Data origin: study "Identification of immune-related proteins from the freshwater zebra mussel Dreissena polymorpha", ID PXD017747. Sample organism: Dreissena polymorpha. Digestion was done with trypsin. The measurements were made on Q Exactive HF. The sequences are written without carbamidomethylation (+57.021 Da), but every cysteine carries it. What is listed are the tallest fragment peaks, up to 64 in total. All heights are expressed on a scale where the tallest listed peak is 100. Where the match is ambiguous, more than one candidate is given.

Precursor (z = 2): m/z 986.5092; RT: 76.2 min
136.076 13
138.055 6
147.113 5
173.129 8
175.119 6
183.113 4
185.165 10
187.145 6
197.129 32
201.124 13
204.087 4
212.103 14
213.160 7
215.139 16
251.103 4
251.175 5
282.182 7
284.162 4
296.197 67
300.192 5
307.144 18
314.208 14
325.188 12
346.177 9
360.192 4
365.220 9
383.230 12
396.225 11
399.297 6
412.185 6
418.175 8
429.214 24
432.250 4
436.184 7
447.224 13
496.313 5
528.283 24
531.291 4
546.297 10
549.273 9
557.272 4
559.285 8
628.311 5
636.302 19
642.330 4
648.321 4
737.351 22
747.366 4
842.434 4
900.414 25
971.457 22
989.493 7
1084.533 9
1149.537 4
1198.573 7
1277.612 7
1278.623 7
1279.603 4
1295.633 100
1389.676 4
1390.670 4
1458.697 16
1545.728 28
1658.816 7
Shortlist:
- LTVISYPNLAYTSLECK - firm
Modified residues: only the fixed ones
Chemical formula: C89H142N20O28S
Error: +0.8 ppm
Matched intensity: 75%
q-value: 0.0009
Termini: one end was not made by the enzyme
Order taken from the database: L1-T2
Fragment ions: Y immonium at 136.08, y1 at 147.11, internal TV-CO at 173.13, internal TV-H2O at 183.11, internal VI-CO at 185.17, a2 at 187.15, b2-H2O at 197.13, internal TV at 201.12, internal PN at 212.10, internal VI at 213.16, b2 at 215.14, internal SY at 251.10, internal VIS-H2O at 282.18, b3-H2O at 296.20, internal VIS at 300.19, y2 at 307.14, b3 at 314.21, internal PNL at 325.19, internal PNLA at 396.23, y3-H2O at 418.18, y3 at 436.18, b5-H2O at 496.31, y4 at 549.27, internal PNLAY at 559.29, y5 at 636.30, y11 2+ at 648.32, y6 at 737.35, y7 at 900.41, y8 at 971.46, y9 at 1084.53, y10 at 1198.57, y11-H2O at 1277.61, y11-H2O iso1 at 1278.62, y11 at 1295.63, y12 at 1458.70, y13 at 1545.73, y14 at 1658.82